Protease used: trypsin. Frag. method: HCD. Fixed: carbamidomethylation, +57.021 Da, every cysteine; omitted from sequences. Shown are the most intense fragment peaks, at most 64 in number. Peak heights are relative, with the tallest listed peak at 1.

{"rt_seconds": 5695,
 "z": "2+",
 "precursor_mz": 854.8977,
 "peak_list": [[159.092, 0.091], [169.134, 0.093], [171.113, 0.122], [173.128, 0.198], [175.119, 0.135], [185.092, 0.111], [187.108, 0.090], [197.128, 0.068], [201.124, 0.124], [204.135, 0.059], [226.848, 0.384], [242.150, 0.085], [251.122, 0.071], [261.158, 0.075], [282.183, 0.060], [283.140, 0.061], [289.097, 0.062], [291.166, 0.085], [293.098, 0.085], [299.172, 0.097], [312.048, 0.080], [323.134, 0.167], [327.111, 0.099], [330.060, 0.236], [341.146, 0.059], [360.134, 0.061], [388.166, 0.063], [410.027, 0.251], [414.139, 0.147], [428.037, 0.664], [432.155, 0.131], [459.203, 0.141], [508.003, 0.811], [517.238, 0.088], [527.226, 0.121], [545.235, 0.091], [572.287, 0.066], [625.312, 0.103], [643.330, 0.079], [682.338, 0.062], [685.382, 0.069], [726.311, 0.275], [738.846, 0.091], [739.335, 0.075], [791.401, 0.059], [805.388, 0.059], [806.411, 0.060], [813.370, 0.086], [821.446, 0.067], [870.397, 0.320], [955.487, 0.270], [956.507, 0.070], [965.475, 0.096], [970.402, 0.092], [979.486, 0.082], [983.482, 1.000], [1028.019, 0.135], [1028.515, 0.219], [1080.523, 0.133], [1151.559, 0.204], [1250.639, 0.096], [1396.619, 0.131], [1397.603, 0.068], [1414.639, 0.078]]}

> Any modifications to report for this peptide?
The answer is no.

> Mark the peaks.
726.311: y6+, 201.124: b2+, 625.312: b6+, 682.338: b7+, 813.370: b8+, 870.397: b9+, 983.482: b10+, 1080.523: b11+, 1414.639: b14+, 282.183: b3-H2O+, 965.475: b10-H2O+, 1396.619: b14-H2O+, 173.128: a2+, 955.487: a10+, 432.155: int(PSCS), 545.235: int(PSCSI)

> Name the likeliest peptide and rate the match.
ISVMGHGMGIPSCSIY (confidence 99%)

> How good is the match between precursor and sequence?
The calculated m/z is 854.8964, so the error is +1.5 ppm.

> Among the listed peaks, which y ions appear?
y6.

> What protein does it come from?
Purine nucleoside phosphorylase DeoD-type (deoD, P0ABP9), residues 58 to 73.